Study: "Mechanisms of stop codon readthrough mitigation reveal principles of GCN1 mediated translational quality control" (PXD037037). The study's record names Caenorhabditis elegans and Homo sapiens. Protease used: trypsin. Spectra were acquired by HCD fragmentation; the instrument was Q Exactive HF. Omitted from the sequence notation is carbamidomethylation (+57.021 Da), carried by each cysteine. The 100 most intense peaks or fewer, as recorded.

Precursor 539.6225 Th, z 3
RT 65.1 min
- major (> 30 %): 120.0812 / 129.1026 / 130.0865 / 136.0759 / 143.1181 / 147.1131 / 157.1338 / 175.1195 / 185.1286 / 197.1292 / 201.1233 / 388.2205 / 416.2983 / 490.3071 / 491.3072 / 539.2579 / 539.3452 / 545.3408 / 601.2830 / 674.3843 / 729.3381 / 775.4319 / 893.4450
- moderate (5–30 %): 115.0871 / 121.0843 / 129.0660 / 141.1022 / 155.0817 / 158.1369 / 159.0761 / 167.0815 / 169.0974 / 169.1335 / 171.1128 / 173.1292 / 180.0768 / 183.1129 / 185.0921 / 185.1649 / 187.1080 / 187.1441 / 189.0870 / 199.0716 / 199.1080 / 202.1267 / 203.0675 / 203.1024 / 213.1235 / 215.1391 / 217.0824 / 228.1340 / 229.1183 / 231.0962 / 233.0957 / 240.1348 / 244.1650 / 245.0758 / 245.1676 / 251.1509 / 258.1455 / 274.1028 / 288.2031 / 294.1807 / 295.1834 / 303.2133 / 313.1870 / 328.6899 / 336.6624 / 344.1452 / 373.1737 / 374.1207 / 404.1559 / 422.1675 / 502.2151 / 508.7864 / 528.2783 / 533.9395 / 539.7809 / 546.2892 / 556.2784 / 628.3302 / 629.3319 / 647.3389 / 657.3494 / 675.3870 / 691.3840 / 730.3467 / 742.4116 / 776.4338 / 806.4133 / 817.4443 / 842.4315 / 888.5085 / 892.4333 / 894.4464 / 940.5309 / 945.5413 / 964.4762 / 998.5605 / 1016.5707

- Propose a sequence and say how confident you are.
  KEDEVAGLTEEIRK
Confidence: very high, 99%

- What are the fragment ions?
  y1-H2O+ = 129.10, y1-NH3+ = 130.09, y1+ = 147.11, VAG internal = 228.13, b2-H2O+ = 240.13, b2+ = 258.15, y2+ = 303.21, y5-H2O++ = 328.69, b6++ = 336.66, DEV internal = 344.15, b3+ = 373.17, EDE internal = 374.12, y6++ = 388.22, y3+ = 416.30, b4+ = 502.22, y9++ = 508.79, EEIR internal = 528.28, precursor-NH3+++ = 533.94, y4+ = 545.34, b5+ = 601.28, y5-NH3+ = 657.35, y5+ = 674.38, y5+ iso1 = 675.39, b7+ = 729.34, b7+ iso1 = 730.35, y6+ = 775.43, y6+ iso1 = 776.43, b8+ = 842.43, y7+ = 888.51, y8+ = 945.54, y9-H2O+ = 998.56, y9+ = 1016.57

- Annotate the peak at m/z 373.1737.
  The peak at m/z 373.1737 is b3+: the first 3 residues (KED), charge 1+.

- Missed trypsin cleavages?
  Yes; the enzyme missed 2, after K1 and R13.

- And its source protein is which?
  Mitochondrial proton/calcium exchanger protein (letm-1, Q9XVM0, Caenorhabditis elegans), residues 682 to 695.